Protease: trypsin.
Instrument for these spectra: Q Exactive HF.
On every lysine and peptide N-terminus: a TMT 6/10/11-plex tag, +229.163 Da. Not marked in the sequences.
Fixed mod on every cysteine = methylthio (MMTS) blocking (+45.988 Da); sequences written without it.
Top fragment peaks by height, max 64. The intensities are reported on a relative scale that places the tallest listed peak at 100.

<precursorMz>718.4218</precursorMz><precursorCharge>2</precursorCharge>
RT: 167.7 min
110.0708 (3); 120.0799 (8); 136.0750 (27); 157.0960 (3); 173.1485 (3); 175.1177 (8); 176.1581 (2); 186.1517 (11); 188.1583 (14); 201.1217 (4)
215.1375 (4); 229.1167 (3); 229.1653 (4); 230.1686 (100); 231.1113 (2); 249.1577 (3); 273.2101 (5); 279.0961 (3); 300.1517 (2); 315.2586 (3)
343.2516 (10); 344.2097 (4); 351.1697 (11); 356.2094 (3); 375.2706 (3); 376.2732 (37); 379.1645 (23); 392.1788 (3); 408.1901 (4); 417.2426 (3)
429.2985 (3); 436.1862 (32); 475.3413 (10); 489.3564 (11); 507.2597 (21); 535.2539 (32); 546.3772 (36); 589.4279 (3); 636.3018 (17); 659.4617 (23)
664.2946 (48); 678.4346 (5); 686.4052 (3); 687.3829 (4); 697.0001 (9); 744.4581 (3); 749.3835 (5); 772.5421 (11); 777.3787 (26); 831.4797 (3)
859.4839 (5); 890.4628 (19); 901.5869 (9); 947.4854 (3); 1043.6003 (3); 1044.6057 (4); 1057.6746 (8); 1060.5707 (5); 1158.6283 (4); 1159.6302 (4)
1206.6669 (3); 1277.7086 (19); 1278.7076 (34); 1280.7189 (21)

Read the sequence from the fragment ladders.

The precursor appears at m/z 718.4218 with charge 2+; its neutral mass is 1434.829 Da.

For the y series, read from the C-terminus and start from water plus a proton (19.018):
y1 376.2732: +357.2554 = K(+229.16)
y2 489.3564: +113.0832 = L/I
y3 546.3772: +57.0208 = G
y4 659.4617: +113.0845 = L/I
y5 772.5421: +113.0804 = L/I
y6 901.5869: +129.0448 = E
y? 1057.6746: +156.0877 = maybe R, or G + V; order not shown
From the last y ion to the whole peptide (MH+): 378.16 = C(+45.99) with the terminal +229.16

b fragments, read from the N-terminus, starting with one proton (1.007):
b1 379.1645: +378.1572 = C(+45.99) with the terminal +229.16
b2 436.1862: +57.0217 = G
b3 535.2539: +99.0677 = V
b4 664.2946: +129.0407 = E
b5 777.3787: +113.0841 = L/I
b6 890.4628: +113.0841 = L/I
b7 947.4854: +57.0226 = G
b8 1060.5707: +113.0853 = L/I
Delta mass, final b ion to full peptide (MH+ minus water): 357.26 = K(+229.16)

For the matched peptide, CGVEIIGLK, the calculated mass is 1434.834 Da. Telling L from I takes more than these masses.

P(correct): 0.99
Assigned peaks:
157.10: internal GV
201.12: internal VE-CO
229.12: internal VE
230.17: whole tag
351.17: a1
376.27: y1
379.16: b1
408.19: a2
436.19: b2
489.36: y2
507.26: a3
535.25: b3
546.38: y3
636.30: a4
659.46: y4
664.29: b4
749.38: a5
772.54: y5
777.38: b5
890.46: b6
901.59: y6
947.49: b7
1057.67: y8
1060.57: b8